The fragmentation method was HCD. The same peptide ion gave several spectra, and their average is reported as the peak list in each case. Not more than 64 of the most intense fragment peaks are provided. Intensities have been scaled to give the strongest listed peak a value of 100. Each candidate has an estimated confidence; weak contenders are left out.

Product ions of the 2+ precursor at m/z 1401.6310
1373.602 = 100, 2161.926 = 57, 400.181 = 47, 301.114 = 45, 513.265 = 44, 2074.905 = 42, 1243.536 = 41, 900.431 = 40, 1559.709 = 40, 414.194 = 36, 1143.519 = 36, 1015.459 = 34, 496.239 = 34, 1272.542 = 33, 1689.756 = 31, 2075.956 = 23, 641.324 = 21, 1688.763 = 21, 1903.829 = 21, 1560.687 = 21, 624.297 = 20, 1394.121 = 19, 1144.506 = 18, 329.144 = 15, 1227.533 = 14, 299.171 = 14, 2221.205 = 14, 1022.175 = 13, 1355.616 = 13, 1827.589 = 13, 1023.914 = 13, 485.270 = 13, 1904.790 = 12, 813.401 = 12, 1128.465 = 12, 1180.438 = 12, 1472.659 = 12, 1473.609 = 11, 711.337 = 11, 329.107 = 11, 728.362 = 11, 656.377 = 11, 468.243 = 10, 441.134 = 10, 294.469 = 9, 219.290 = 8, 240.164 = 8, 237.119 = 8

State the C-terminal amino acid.
L/I (leucine or isoleucine).

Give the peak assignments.
y7+ (813.401) | y8+ (900.431) | y9+ (1015.459) | y10+ (1143.519) | y11+ (1272.542) | y12+ (1373.602) | y13+ (1472.659) | y14+ (1559.709) | y15+ (1688.763) | y17+ (1903.829) | y19+ (2074.905) | y20+ (2161.926) | b3+ (329.144) | b4+ (400.181) | b5+ (513.265) | b6+ (641.324) | b7+ (728.362) | b12+ (1243.536) | y12-H2O+ (1355.616) | b5-NH3+ (496.239) | b6-NH3+ (624.297) | b7-NH3+ (711.337) | a5+ (485.270) | internal NAL (299.171) | internal DNA (301.114) | internal DNAL (414.194) | y10+ iso1 (1144.506) | y14+ iso1 (1560.687) | y15+ iso1 (1689.756)

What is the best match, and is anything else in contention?
* VDNALQSGNSQESVTEQDSKDSTYSL (firm, 99%)

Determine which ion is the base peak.
mz=1373.602; ion=y12+; description=the last 12 residues (TEQDSKDSTYSL), charge 1+

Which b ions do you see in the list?
b3, b4, b5, b6, b7 and b12.

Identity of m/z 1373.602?
What appears at m/z 1373.602 is y12+, namely the last 12 residues (TEQDSKDSTYSL), charge 1+.

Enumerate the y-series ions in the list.
y7, y8, y9, y10, y11, y12, y13, y14, y15, y17, y19 and y20.